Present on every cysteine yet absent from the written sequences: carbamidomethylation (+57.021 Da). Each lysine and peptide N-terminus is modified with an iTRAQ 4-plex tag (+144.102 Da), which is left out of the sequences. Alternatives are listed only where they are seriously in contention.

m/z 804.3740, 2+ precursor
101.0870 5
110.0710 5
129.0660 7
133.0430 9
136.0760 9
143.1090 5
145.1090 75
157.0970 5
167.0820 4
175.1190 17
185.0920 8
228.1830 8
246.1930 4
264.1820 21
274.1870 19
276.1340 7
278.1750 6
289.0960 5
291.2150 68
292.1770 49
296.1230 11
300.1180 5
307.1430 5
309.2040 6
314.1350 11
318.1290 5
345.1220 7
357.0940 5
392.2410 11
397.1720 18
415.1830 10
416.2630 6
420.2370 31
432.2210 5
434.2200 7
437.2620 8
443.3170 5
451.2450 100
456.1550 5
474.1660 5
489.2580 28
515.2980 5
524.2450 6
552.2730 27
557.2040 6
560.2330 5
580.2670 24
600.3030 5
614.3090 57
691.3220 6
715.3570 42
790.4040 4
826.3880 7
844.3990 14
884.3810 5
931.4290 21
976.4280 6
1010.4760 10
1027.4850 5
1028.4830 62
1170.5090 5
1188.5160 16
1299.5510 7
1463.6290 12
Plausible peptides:
1) FQCPSETYCK - 0.99
Formula: C64[13C]6H106N16[15N]2O21S2
Intensity explained: 78%
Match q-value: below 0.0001
Observed mass: 1606.733 Da
Stretches of unproven order: none
Ions assigned:
y1	291.2150
y2	451.2450
y3	614.3090
y4	715.3570
y5	844.3990
y6	931.4290
y7	1028.4830
y8	1188.5160
b1	292.1770
b2	420.2370
b3	580.2670
y1-NH3	274.1870
y2-NH3	434.2200
y5-H2O	826.3880
y7-H2O	1010.4760
y8-H2O	1170.5090
b7-H2O	976.4280
a1	264.1820
a2	392.2410
a3	552.2730
int(PS-CO)	157.0970
int(PS-H2O)	167.0820
int(PS)	185.0920
int(QC)	289.0960
int(PSE-H2O)	296.1230
int(SET-H2O)	300.1180
int(PSE)	314.1350
int(SET)	318.1290
int(CPS)	345.1220
int(PSET)	415.1830
int(CPSE)	474.1660
immonium C(cam)	133.0430
immonium Y	136.0760
cleaved tag	145.1090

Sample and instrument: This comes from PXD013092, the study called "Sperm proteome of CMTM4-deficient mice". Organism: Mus musculus. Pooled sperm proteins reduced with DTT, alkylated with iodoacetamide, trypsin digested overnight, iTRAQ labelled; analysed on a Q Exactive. Sample conditions: material: sperm; itraq mix: Cmtm4 knockout and wild type. The proteins underwent trypsin digestion. Spectrometer: Q Exactive.